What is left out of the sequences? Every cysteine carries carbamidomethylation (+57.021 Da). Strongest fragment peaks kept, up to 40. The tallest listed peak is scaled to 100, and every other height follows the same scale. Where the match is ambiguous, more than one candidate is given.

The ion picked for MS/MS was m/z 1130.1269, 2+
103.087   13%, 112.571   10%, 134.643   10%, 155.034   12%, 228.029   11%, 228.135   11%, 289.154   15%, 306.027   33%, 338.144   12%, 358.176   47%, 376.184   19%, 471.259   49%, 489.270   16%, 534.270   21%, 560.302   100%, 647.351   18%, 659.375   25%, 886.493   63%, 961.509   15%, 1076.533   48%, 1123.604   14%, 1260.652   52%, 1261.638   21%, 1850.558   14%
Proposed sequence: (+42.01)-VFSLAVNLIAIDSQVLCGAVK
Probability: 0.90
Modified residues: acetylation on the N-terminus | Precursor error: +2.1 ppm | Explained intensity: 77% | Backbone bonds with an ion: 11 of 20 | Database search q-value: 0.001 | Measured neutral mass: 2258.239 Da
Peak labels:
- 560.302: b5
- 886.493: b8
- 1260.652: y12
- 471.259: b4-H2O
- 1076.533: y10
- 358.176: b3-H2O
- 659.375: b6
- 534.270: y5
- 376.184: b3
- 647.351: y6
- 489.270: b4
- 289.154: b2
- 961.509: y9
- 228.135: internal NL

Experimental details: The material is from Homo sapiens. The sample: run type: fraction series; material: kidney cortex biopsy, pooled; fraction: gel slice 06. Digestion: trypsin. Which instrument? Q Exactive HF.